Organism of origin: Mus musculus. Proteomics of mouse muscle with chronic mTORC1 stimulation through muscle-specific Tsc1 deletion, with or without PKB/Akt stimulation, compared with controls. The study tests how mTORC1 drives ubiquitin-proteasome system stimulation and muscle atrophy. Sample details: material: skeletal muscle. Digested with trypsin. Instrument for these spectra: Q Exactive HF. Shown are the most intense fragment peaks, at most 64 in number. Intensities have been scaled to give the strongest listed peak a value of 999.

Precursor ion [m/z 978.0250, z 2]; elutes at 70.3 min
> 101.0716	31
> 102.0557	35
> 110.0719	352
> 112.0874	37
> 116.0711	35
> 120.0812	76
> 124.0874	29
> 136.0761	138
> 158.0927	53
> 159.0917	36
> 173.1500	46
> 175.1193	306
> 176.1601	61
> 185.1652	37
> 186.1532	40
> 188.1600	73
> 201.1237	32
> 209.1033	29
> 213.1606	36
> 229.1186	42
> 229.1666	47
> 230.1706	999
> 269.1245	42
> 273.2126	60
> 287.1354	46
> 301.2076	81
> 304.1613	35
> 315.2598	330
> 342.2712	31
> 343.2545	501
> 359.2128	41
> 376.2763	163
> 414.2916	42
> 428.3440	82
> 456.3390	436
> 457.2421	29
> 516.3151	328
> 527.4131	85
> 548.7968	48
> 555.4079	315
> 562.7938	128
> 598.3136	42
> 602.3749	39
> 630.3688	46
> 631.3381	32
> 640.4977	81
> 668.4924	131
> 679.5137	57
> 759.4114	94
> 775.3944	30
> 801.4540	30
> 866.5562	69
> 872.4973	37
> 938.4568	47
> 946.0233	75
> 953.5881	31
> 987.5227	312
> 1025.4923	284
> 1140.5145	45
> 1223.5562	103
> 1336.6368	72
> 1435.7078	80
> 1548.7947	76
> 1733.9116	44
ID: (+229.16)-IIVIM(+15.99)DSYGSDLVER
Reliability: 0.99
PTMs: a TMT 6/10/11-plex tag on the N-terminus and oxidation on M5 | Chemical formula: C83[13C]4H144N19[15N]O28S | Theoretical neutral mass: 1954.0284 Da | Mass error: +3.6 ppm | Cleavages seen: 12 of 14 | From protein: Long-chain-fatty-acid--CoA ligase 1 (Acsl1, P41216) | Residues: 224-238 | Measured neutral mass: 1954.035 Da
Fragment assignments: whole tag at 230.1706; b_1 at 343.2545; b_2 at 456.3390; a_1 at 315.2598; y_4 at 516.3151; b_3 at 555.4079; y_1 at 175.1193; y_9 at 1025.4923; imm Y at 136.0761; b_4 at 668.4924; y_11-CH4SO at 1223.5562; a_3 at 527.4131; a_2 at 428.3440; a_4 at 640.4977; y_13-CH4SO at 1435.7078; y_14-CH4SO at 1548.7947; parent-CH4SO^2 at 946.0233; y_12-CH4SO at 1336.6368; b_6-CH4SO at 866.5562; y_1-NH3 at 158.0927; y_8 at 938.4568; y_2-NH3 at 287.1354; y_10 at 1140.5145; DL internal at 229.1186; IV-CO internal at 185.1652; imm R-NH3 at 112.0874; IV internal at 213.1606; y_2 at 304.1613; imm E at 102.0557; DL-CO internal at 201.1237; y_5 at 631.3381; b_7-CH4SO at 953.5881; y_7 at 775.3944